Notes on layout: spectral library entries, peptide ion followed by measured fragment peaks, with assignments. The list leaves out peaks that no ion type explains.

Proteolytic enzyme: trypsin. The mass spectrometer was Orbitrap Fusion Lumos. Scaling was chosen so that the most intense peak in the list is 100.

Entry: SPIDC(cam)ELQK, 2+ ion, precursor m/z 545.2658
101.071(3.7) "Q immonium"
129.102(14.9) "y(1)-18"
130.086(6.2) "y(1)-17"
147.112(14.8) "y(1)"
157.097(43.9) "a(2)"
183.149(20.4) "int. PI-28"
185.092(31.2) "b(2)"
211.143(6.7) "int. PI"
214.155(10.3) "int. LQ-28"
242.149(5.3) "int. LQ"
257.160(6.5) "y(2)-18"
258.144(11.9) "y(2)-17"
275.171(10.9) "y(2)"
276.063(3.0) "int. DC(cam)"
280.164(4.1) "b(3)-18"
290.080(3.7) "int. C(cam)E"
298.174(5.1) "b(3)"
326.170(7.2) "int. PID"
388.254(11.3) "y(3)"
403.164(4.1) "int. C(cam)EL"
405.106(15.1) "int. DC(cam)E"
413.201(6.5) "b(4)"
517.298(5.4) "y(4)"
518.191(13.8) "int. IDC(cam)E"
615.244(6.1) "int. PIDC(cam)E"
660.302(2.3) "y(5)-17"
677.327(27.7) "y(5)"
684.261(1.6) "b(6)-18"
702.273(7.0) "b(6)"
728.328(5.0) "int. PIDC(cam)EL"
774.336(1.6) "y(6)-18"
775.330(7.8) "y(6)-17"
792.353(100.0) "y(6)"
797.355(2.2) "b(7)-18"
888.412(4.5) "y(7)-17"
905.437(67.0) "y(7)"
985.471(3.6) "y(8)-17"
1002.489(66.2) "y(8)"
Match confidence: 99%

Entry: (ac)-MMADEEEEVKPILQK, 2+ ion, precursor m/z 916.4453
101.071(3.7) "Q immonium"
102.055(3.0) "E immonium"
104.053(80.9) "M immonium"
129.102(25.2) "y(1)-18"
130.086(10.1) "y(1)-17"
146.063(4.6) "a(1)"
147.113(18.0) "y(1)"
174.059(4.9) "b(1)"
175.090(6.3) "int. MA-28"
183.150(10.2) "int. PI-28"
187.071(6.0) "int. AD"
203.085(10.0) "int. MA"
211.144(12.9) "int. PI"
217.080(3.3) "int. DE-28"
228.171(3.7) "int. VK"
241.081(8.4) "int. EE-18"
242.149(8.6) "int. LQ"
245.074(12.2) "int. DE"
257.160(14.8) "y(2)-18"
258.143(22.0) "y(2)-17"
259.091(17.4) "int. EE"
275.171(13.8) "y(2)"
305.098(71.1) "b(2)"
316.113(14.6) "int. ADE"
318.111(57.5) "int. MAD"
324.227(13.5) "int. PIL"
339.239(5.8) "int. KPI"
370.121(7.6) "int. EEE-18"
374.118(12.1) "int. DEE"
376.136(35.0) "b(3)"
388.136(9.7) "int. EEE"
388.255(28.0) "y(3)"
445.155(6.5) "int. ADEE"
447.151(13.2) "int. MADE"
452.284(8.5) "int. PILQ"
452.323(5.6) "int. KPIL"
491.162(14.6) "b(4)"
501.338(5.8) "y(4)"
503.159(5.4) "int. DEEE"
517.174(4.9) "int. EEEE"
598.391(100.0) "y(5)"
620.203(14.0) "b(5)"
709.470(3.4) "y(6)-17"
726.487(37.0) "y(6)"
749.244(8.6) "b(6)"
764.398(2.9) "y(13)^2"
825.558(12.1) "y(7)"
878.281(2.6) "b(7)"
937.559(2.5) "y(8)-17"
954.600(8.1) "y(8)"
1065.615(7.3) "y(9)-18"
1083.635(17.6) "y(9)"
1194.654(3.0) "y(10)-18"
1212.683(8.2) "y(10)"
1324.703(2.9) "y(11)-17"
1341.714(9.6) "y(11)"
1456.758(8.0) "y(12)"
1527.774(5.5) "y(13)"
1658.814(5.5) "y(14)"
Match confidence: 99%

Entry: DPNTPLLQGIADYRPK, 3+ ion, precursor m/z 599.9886
101.071(6.5) "Q immonium"
129.102(4.9) "y(1)-18"
136.075(4.0) "Y immonium"
143.118(6.2) "int. GI-28"
147.112(1.9) "y(1)"
171.111(2.0) "int. GI"
183.149(10.5) "int. PL-28"
185.092(13.6) "a(2)"
186.086(3.3) "int. QG"
188.102(2.0) "int. NT-28"
195.075(2.1) "b(2)-18"
211.144(12.9) "int. PL"
212.102(7.5) "int. PN"
213.087(6.4) "b(2)"
216.097(3.3) "int. NT"
242.149(6.2) "int. LQ"
244.166(6.1) "y(2)"
295.140(2.4) "int. PNT-18"
299.171(3.3) "int. LQG"
309.118(2.6) "b(3)-18"
313.150(6.5) "int. PNT"
320.170(3.3) "int. YR"
324.227(6.2) "int. PLL"
327.129(5.7) "b(3)"
400.179(2.4) "a(4)"
400.264(2.7) "y(3)"
410.166(4.7) "b(4)-18"
428.176(15.6) "b(4)"
452.283(5.5) "int. PLLQ"
506.236(4.2) "int. ADYR"
509.307(4.4) "int. PLLQG"
515.278(4.6) "y(9)-18^2"
515.772(6.4) "y(9)-17^2"
546.306(2.0) "y(4)-17"
563.328(75.8) "y(4)"
620.300(4.2) "b(6)-18"
637.365(2.1) "y(11)^2"
638.311(20.9) "b(6)"
678.355(34.3) "y(5)"
732.372(2.5) "y(6)-17"
733.387(4.8) "b(7)-18"
734.367(5.3) "b(7)-17"
749.392(100.0) "y(6)"
862.476(11.3) "y(7)"
918.464(3.6) "b(9)-18"
919.494(66.7) "y(8)"
936.476(10.4) "b(9)"
1030.534(13.5) "y(9)-17"
1047.556(24.1) "y(9)"
1160.641(21.5) "y(10)"
1273.723(2.4) "y(11)"
1370.776(38.6) "y(12)"
1471.820(6.0) "y(13)"
1568.848(2.7) "y(14)-17"
1585.868(2.7) "y(14)"
Match confidence: 99%